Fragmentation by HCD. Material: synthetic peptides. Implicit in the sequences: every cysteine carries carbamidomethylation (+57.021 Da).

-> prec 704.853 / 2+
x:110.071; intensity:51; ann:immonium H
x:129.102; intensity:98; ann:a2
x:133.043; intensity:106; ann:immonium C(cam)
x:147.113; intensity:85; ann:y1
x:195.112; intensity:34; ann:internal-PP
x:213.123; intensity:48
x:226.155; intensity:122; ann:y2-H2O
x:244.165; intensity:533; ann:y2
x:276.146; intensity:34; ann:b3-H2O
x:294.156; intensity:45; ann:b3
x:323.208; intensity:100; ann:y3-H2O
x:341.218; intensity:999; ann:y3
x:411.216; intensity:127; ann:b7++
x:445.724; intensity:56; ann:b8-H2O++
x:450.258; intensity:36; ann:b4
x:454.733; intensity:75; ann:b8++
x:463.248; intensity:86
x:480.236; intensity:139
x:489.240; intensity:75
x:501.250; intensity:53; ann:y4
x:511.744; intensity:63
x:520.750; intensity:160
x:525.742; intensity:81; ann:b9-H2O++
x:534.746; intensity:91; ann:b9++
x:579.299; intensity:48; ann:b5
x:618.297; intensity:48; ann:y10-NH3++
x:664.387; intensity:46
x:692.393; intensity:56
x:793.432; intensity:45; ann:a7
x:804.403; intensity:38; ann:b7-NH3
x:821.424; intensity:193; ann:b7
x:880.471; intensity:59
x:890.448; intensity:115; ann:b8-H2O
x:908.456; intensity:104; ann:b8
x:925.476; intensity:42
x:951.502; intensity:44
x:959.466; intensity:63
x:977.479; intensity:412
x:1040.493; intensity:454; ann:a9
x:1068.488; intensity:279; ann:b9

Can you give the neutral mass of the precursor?
The calculation (m/z − 1.00728) × 2 returns 1407.691 Da.

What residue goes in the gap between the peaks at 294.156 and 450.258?
Observed difference: 156.102. Matching residue: arginine (R). Residue mass: 156.101.

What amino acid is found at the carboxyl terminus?
That is lysine (K).

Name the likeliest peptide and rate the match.
GVHRELESCPPK
Match probability: 99%

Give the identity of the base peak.
Identity of m/z 341.218: y3 - the last 3 residues (PPK), charge 1+.

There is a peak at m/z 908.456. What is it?
The identity of the m/z 908.456 peak is b8: the first 8 residues (GVHRELES), charge 1+.

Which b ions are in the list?
b3, b4, b5, b7, b8 and b9.

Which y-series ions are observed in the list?
y1, y2, y3 and y4.